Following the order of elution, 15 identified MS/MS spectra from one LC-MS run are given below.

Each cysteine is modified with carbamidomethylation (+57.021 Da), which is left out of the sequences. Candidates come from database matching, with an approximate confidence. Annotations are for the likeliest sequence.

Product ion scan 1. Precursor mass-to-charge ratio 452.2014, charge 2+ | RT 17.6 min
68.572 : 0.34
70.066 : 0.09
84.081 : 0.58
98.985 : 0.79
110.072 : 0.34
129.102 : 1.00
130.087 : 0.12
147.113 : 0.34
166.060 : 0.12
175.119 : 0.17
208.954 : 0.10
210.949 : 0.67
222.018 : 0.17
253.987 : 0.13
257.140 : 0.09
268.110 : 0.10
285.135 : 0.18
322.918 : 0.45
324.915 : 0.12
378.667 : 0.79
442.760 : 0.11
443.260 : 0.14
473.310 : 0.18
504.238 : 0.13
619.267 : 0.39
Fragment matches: 175.12 is y1 | 504.24 is y4 | 619.27 is y5 | 378.67 is y6++ | 285.14 is b2 | 257.14 is a2 | 110.07 is Imm-H
Proposed peptide: FHDAEER
Match confidence: very high
PTMs: none
Chemical formula: C38H54N12O14
Cleavages seen: 4 of 6
Species: Drosophila melanogaster
Order not shown by the fragments: A4-E6

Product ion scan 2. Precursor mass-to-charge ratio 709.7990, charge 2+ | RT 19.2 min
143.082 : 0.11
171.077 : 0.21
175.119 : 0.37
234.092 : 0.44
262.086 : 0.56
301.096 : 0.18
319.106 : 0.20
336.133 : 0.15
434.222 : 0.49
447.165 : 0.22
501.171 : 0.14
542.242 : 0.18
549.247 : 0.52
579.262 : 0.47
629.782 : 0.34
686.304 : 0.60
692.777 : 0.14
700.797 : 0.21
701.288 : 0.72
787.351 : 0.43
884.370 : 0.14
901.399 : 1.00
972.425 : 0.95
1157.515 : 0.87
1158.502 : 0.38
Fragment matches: 175.12 is y1 | 434.22 is y3 | 549.25 is y4 | 686.30 is y5 | 787.35 is y6 | 901.40 is y7 | 972.43 is y8 | 1157.52 is y10 | 579.26 is y10++ | 629.78 is y11++ | 262.09 is b2 | 319.11 is b3 | 447.17 is b4 | 884.37 is y7-NH3 | 542.24 is y9-NH3++ | 301.10 is b3-H2O | 501.17 is b5-NH3 | 234.09 is a2 | 700.80 is parent-H2O++ | 701.29 is parent-NH3++
Proposed peptide: CTGQANTHDCVR
Match confidence: very high
PTMs: only the fixed ones
Chemical formula: C53H87N21O21S2
Cleavages seen: 10 of 11
Order not shown by the fragments: C10-V11

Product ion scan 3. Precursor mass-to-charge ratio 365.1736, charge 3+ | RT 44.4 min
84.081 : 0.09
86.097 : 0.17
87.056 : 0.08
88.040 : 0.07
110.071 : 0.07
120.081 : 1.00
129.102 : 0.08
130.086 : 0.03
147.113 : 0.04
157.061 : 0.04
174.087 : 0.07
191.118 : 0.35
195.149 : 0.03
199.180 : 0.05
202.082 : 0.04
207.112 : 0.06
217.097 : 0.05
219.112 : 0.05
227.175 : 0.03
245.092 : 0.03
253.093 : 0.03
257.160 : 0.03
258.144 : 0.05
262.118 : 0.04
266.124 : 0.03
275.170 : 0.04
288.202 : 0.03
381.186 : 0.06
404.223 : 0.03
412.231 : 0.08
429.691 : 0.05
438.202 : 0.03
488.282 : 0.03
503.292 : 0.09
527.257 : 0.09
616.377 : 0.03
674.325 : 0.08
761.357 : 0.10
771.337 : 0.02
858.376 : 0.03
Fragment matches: 147.11 is y1 | 275.17 is y2 | 412.23 is y3 | 527.26 is y4 | 674.33 is y5 | 761.36 is y6 | 381.19 is y6++ | 438.20 is y7++ | 219.11 is b2 | 129.10 is y1-H2O | 130.09 is y1-NH3 | 257.16 is y2-H2O | 258.14 is y2-NH3 | 858.38 is y7-NH3 | 429.69 is y7-NH3++ | 191.12 is a2 | 174.09 is int NS-CO | 202.08 is int NS | 253.09 is int DH | 262.12 is int FN | 266.12 is int HQ | 84.08 is Imm-K-NH3 | 87.06 is Imm-N | 88.04 is Imm-D | 110.07 is Imm-H | 120.08 is Imm-F
Proposed peptide: AFNSFDHQK
Match confidence: very high
PTMs: none
Chemical formula: C49H68N14O15
Cleavages seen: 7 of 8
Order not shown by the fragments: A1-F2

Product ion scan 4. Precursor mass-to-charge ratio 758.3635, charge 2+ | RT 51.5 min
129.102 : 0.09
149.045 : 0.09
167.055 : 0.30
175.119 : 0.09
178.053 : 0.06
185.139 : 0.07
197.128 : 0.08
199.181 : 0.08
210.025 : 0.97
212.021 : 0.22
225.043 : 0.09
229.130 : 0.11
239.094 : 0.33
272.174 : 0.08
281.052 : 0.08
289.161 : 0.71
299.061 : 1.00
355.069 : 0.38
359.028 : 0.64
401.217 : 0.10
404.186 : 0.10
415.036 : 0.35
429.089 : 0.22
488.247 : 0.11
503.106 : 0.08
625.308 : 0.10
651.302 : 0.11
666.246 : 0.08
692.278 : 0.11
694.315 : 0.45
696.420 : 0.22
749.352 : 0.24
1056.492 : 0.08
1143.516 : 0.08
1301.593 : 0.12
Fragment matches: 175.12 is y1 | 401.22 is y3 | 488.25 is y4 | 625.31 is y5 | 1056.49 is y9 | 1143.52 is y10 | 1301.59 is y12 | 651.30 is y12++ | 197.13 is b2-H2O | 749.35 is parent-H2O++
Proposed peptide: LTASSTCGLHSPER
Match confidence: high
PTMs: only the fixed ones
Chemical formula: C61H102N20O23S
Cleavages seen: 7 of 13
Species: Drosophila melanogaster
Order not shown by the fragments: L1-T2, A3-S4, T6-L9, P12-E13

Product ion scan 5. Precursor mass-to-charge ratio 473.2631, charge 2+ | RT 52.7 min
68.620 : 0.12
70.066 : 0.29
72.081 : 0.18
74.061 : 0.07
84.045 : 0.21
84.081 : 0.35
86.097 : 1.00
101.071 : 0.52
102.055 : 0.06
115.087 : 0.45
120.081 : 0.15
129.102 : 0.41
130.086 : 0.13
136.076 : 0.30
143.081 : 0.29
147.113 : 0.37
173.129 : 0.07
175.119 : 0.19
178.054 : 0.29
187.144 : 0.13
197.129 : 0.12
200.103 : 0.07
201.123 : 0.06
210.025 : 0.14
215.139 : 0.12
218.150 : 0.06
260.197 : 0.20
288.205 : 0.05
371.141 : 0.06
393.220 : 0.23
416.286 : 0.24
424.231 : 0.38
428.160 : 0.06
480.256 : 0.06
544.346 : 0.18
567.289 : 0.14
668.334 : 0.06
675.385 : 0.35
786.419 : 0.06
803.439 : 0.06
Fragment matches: 147.11 is y1 | 260.20 is y2 | 416.29 is y4 | 544.35 is y5 | 675.39 is y6 | 803.44 is y7 | 143.08 is b2 | 129.10 is y1-H2O | 130.09 is y1-NH3 | 786.42 is y7-NH3 | 115.09 is a2 | 200.10 is int AQ | 72.08 is Imm-V | 84.05 is Imm-Q-NH3 | 84.08 is Imm-K-NH3 | 86.10 is Imm-L/I | 101.07 is Imm-Q
Proposed peptide: AAQMQGVLK
Match confidence: very high
PTMs: none
Chemical formula: C40H72N12O12S
Cleavages seen: 6 of 8
Species: Drosophila melanogaster
Order not shown by the fragments: G6-V7

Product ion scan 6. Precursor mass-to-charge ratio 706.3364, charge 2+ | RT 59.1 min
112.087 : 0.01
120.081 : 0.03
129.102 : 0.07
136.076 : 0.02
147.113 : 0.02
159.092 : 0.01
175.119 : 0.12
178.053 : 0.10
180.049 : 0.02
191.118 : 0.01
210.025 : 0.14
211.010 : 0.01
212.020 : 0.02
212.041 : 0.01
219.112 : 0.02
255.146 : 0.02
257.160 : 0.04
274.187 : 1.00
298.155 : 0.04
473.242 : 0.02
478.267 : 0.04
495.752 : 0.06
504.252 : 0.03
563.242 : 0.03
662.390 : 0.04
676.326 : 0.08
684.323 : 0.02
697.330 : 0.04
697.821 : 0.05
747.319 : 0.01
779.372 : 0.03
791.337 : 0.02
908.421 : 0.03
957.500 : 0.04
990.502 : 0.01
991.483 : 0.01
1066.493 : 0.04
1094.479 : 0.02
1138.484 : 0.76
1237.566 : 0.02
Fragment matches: 175.12 is y1 | 274.19 is y2 | 779.37 is y7 | 908.42 is y8 | 219.11 is b2 | 504.25 is b4 | 1138.48 is b10 | 1237.57 is b11 | 257.16 is y2-NH3 | 473.24 is y4-NH3 | 747.32 is b6-NH3 | 191.12 is a2 | 697.33 is parent-H2O++ | 697.82 is parent-NH3++ | 112.09 is Imm-R-NH3 | 120.08 is Imm-F
Proposed peptide: FAEREMGTTDVR
Match confidence: high
PTMs: none
Chemical formula: C58H94N18O21S
Cleavages seen: 5 of 11
Species: Drosophila melanogaster
Order not shown by the fragments: F1-A2, E3-R4, M6-D10

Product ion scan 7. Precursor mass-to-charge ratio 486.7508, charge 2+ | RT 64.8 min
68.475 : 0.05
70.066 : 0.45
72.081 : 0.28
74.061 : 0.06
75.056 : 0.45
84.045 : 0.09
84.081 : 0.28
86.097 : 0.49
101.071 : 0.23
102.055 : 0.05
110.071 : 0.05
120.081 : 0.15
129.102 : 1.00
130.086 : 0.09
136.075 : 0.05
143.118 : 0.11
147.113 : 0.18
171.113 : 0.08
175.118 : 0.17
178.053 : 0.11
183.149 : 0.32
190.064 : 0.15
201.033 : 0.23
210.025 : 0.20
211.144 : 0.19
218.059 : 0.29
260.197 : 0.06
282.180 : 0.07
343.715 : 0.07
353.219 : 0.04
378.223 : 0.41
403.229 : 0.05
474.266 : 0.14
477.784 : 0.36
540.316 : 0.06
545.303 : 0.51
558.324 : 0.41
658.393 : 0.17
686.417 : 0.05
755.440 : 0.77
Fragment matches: 175.12 is y1 | 403.23 is y3 | 474.27 is y4 | 545.30 is y5 | 658.39 is y6 | 755.44 is y7 | 378.22 is y7++ | 218.06 is b2 | 190.06 is a2 | 143.12 is int AV-CO | 171.11 is int AV | 183.15 is int PL-CO | 211.14 is int PL | 282.18 is int PLA | 353.22 is int PLAA | 70.07 is Imm-P | 72.08 is Imm-V | 84.05 is Imm-E-H2O | 86.10 is Imm-L/I | 102.06 is Imm-E
Proposed peptide: GCPLAAVER
Match confidence: very high
PTMs: only the fixed ones
Chemical formula: C40H69N13O13S
Cleavages seen: 6 of 8
Species: Drosophila melanogaster
Order not shown by the fragments: G1-C2, V7-E8

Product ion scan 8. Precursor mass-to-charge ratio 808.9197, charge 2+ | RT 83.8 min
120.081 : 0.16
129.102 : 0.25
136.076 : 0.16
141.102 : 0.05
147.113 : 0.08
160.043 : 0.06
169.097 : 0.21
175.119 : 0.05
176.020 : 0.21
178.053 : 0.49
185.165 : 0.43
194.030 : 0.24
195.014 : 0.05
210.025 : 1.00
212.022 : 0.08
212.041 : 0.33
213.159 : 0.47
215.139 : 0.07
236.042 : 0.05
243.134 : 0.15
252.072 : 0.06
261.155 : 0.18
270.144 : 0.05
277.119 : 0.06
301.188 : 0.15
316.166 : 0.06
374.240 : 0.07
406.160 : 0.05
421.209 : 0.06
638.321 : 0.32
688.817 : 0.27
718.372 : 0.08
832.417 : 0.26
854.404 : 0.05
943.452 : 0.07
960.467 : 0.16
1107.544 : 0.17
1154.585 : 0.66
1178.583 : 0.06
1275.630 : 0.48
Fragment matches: 147.11 is y1 | 261.16 is y2 | 374.24 is y3 | 718.37 is y6 | 832.42 is y7 | 960.47 is y8 | 1107.54 is y9 | 1178.58 is y10 | 1275.63 is y11 | 638.32 is y11++ | 213.16 is b2 | 129.10 is y1-H2O | 943.45 is y8-NH3 | 185.17 is a2 | 316.17 is int PAF | 120.08 is Imm-F
Proposed peptide: VLEPAFQNSQEINK
Match confidence: very high
PTMs: none
Chemical formula: C71H113N19O24
Cleavages seen: 10 of 13
Species: Drosophila melanogaster
Order not shown by the fragments: V1-L2, S9-E11

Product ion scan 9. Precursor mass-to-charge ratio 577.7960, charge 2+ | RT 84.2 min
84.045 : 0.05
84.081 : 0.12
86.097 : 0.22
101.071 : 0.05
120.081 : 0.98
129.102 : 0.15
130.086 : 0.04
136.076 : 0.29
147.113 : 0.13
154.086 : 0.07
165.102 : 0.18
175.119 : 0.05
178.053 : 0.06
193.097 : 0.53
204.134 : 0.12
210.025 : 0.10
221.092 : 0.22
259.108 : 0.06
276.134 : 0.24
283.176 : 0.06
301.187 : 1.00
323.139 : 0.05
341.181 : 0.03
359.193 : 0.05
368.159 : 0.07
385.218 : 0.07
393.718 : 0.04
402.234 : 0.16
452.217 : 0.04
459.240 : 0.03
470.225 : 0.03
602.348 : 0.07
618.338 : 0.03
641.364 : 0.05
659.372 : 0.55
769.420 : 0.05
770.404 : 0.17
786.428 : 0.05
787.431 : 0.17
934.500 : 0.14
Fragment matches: 147.11 is y1 | 204.13 is y2 | 301.19 is y3 | 402.23 is y4 | 602.35 is y6 | 659.37 is y7 | 787.43 is y8 | 934.50 is y9 | 221.09 is b2 | 368.16 is b3 | 129.10 is y1-H2O | 130.09 is y1-NH3 | 283.18 is y3-H2O | 641.36 is y7-H2O | 769.42 is y8-H2O | 770.40 is y8-NH3 | 459.24 is y9-NH3++ | 193.10 is a2 | 276.13 is int FQ | 359.19 is int GSLT | 84.05 is Imm-Q-NH3 | 84.08 is Imm-K-NH3 | 86.10 is Imm-L/I | 101.07 is Imm-Q | 120.08 is Imm-F | 136.08 is Imm-Y
Proposed peptide: GYFQGSLTPGK
Match confidence: very high
PTMs: none
Chemical formula: C53H79N13O16
Cleavages seen: 8 of 10
Species: Drosophila melanogaster
Order not shown by the fragments: G1-Y2, S6-L7

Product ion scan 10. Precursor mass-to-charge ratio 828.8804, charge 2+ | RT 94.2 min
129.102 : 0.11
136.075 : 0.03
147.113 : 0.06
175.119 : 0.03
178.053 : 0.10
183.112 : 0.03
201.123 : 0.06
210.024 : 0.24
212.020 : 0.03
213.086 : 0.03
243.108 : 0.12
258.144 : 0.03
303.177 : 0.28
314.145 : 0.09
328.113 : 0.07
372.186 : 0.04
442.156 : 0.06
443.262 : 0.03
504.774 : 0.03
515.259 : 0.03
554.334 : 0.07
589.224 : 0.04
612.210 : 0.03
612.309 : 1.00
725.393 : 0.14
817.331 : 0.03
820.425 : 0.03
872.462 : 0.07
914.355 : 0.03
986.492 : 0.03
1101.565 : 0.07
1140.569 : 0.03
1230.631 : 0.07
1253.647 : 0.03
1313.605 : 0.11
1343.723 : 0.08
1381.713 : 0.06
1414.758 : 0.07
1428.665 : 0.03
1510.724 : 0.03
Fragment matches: 175.12 is y1 | 303.18 is y2 | 515.26 is y4 | 612.31 is y5 | 725.39 is y6 | 872.46 is y7 | 1313.61 is y11 | 914.36 is b8-H2O | 201.12 is a2 | 213.09 is int DP | 328.11 is int DPD | 442.16 is int PDDN | 589.22 is int PDDNF
Proposed peptide: EVDPDDNFLPPDQR
Match confidence: very high
PTMs: none
Chemical formula: C71H105N19O27
Cleavages seen: 7 of 13
Order not shown by the fragments: E1-D3, P4-N7, P11-D12

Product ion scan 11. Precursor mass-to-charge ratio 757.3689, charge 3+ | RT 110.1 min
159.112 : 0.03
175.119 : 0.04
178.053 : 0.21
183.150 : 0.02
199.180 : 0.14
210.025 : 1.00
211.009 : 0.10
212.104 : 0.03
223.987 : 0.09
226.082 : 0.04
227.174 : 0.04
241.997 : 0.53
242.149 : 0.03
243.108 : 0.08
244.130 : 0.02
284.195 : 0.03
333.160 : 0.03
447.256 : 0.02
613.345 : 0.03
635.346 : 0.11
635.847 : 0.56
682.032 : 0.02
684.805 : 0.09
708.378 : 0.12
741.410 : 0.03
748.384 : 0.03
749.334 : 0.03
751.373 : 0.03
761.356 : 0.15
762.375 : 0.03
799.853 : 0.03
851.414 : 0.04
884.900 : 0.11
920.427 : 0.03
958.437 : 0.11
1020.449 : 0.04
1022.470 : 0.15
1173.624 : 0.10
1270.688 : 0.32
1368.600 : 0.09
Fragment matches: 175.12 is y1 | 761.36 is y7 | 1020.45 is y10 | 1368.60 is y13 | 684.81 is y13++ | 749.33 is y14++ | 799.85 is y15++ | 884.90 is y17++ | 958.44 is y18++ | 1022.47 is y20++ | 227.17 is b2 | 284.20 is b3 | 199.18 is a2 | 751.37 is parent-H2O+++ | 242.15 is int IGA
Proposed peptide: LIGAFGLTEPNHGSDPAGMETR
Match confidence: high
PTMs: none
Chemical formula: C97H152N28O33S
Cleavages seen: 10 of 21
Species: Drosophila melanogaster
Order not shown by the fragments: G6-L7, P10-H12, G13-D15, P16-T21

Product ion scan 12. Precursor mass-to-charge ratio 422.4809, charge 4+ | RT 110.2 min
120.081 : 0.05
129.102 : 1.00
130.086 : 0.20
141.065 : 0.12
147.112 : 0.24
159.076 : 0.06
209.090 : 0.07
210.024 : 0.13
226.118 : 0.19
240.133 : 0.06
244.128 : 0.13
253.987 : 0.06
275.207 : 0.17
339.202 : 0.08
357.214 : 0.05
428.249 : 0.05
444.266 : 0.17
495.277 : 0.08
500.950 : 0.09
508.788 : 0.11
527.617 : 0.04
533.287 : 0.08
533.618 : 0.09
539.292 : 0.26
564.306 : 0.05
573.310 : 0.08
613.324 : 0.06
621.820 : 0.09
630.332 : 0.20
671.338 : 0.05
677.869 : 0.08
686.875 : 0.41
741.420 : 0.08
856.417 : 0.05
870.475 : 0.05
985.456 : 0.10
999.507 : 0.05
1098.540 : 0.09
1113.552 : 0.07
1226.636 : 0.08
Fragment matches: 147.11 is y1 | 275.21 is y2 | 444.27 is y7++ | 508.79 is y8++ | 573.31 is y9++ | 630.33 is y10++ | 686.88 is y11++ | 500.95 is y12+++ | 539.29 is y13+++ | 428.25 is b4 | 671.34 is b6 | 129.10 is y1-H2O | 130.09 is y1-NH3 | 564.31 is y9-H2O++ | 621.82 is y10-NH3++ | 677.87 is y11-H2O++ | 159.08 is a2 | 244.13 is int DK | 357.21 is int DKL
Proposed peptide: ADKLNEEVRDLEKK
Match confidence: very high
PTMs: none
Chemical formula: C71H123N21O26
Cleavages seen: 9 of 13
Species: Drosophila melanogaster
Order not shown by the fragments: V8-E12

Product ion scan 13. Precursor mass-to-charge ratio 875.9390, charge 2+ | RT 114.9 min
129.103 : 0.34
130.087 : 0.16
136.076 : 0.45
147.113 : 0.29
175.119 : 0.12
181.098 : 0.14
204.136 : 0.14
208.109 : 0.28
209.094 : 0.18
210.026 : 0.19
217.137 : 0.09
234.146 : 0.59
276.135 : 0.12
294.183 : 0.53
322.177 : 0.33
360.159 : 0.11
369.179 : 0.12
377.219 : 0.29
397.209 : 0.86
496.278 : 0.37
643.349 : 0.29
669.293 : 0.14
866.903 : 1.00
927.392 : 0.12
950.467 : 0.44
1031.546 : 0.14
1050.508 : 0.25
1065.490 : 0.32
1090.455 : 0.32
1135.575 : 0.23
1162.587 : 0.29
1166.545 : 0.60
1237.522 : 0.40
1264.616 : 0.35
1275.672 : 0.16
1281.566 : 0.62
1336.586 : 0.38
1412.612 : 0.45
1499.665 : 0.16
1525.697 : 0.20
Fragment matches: 147.11 is y1 | 204.14 is y2 | 1031.55 is y10 | 1162.59 is y11 | 1275.67 is y12 | 129.10 is y1-H2O | 130.09 is y1-NH3
Proposed peptide: EAFQLMDADKDGIIGK
Match confidence: high
PTMs: none
Chemical formula: C76H123N19O26S
Cleavages seen: 5 of 15
Species: Drosophila melanogaster
Order not shown by the fragments: E1-Q4, D7-I14

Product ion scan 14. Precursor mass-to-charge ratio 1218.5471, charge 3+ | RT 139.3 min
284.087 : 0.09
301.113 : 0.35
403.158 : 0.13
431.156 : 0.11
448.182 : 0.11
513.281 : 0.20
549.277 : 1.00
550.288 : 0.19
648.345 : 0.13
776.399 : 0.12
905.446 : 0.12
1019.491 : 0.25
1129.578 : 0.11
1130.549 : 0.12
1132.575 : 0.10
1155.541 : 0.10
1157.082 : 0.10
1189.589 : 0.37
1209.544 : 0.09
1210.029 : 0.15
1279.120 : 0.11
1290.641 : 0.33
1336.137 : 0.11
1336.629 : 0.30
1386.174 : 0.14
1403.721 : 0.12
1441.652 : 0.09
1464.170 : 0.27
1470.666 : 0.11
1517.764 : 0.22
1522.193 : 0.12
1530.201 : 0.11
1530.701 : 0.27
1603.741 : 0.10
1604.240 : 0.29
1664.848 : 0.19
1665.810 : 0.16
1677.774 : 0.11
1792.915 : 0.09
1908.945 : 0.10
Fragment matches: 549.28 is y4 | 648.35 is y5 | 776.40 is y6 | 905.45 is y7 | 1019.49 is y8 | 1132.58 is y9 | 1189.59 is y10 | 1290.64 is y11 | 1403.72 is y12 | 1517.76 is y13 | 1664.85 is y14 | 1792.92 is y15 | 1336.14 is y22++ | 1530.20 is y25++ | 1603.74 is y26++ | 301.11 is b3 | 448.18 is b4 | 284.09 is b3-NH3 | 431.16 is b4-NH3 | 1336.63 is y22++ isotope | 1530.70 is y25++ isotope | 1604.24 is y26++ isotope
Proposed peptide: GNEFFCEVDEDYIQDKFNLTGLNEQVPNYR
Match confidence: high
PTMs: only the fixed ones
Chemical formula: C161H233N41O55S
Cleavages seen: 16 of 29
Order not shown by the fragments: G1-E3, C6-V8, D9-D15, P27-R30

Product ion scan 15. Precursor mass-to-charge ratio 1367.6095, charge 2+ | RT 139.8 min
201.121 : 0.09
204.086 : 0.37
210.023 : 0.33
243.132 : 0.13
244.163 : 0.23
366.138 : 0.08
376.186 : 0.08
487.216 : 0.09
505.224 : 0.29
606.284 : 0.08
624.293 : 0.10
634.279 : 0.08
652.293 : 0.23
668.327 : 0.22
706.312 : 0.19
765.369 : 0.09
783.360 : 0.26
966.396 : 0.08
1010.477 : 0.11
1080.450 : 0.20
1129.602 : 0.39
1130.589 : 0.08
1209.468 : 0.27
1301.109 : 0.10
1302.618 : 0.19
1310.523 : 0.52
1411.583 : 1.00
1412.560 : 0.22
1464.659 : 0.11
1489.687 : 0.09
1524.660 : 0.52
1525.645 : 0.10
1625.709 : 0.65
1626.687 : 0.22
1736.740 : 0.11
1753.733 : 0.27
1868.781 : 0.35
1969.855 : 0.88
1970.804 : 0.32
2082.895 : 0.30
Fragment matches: 706.31 is y5 | 966.40 is y7 | 1080.45 is y8 | 1209.47 is y9 | 1310.52 is y10 | 1411.58 is y11 | 1524.66 is y12 | 1625.71 is y13 | 1753.73 is y14 | 1868.78 is y15 | 1969.86 is y16 | 2082.90 is y17 | 243.13 is b2 | 505.22 is b4 | 652.29 is b5 | 765.37 is b6 | 1736.74 is y14-NH3 | 487.22 is b4-H2O | 634.28 is b5-H2O | 376.19 is int LFD
Proposed peptide: ELFDFITDQTITTENMEECLER
Match confidence: very high
PTMs: only the fixed ones
Chemical formula: C116H180N28O44S2
Cleavages seen: 14 of 21
Species: Drosophila melanogaster
Order not shown by the fragments: E1-L2, F3-D4, M16-E17, E18-R22

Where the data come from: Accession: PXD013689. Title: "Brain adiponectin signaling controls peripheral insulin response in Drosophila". The sample derives from Drosophila melanogaster. Sample conditions: material: whole larvae lysate; extract: anti-Myc immunoprecipitation. Peptides were generated by digestion with trypsin. The measurements were made on Q Exactive.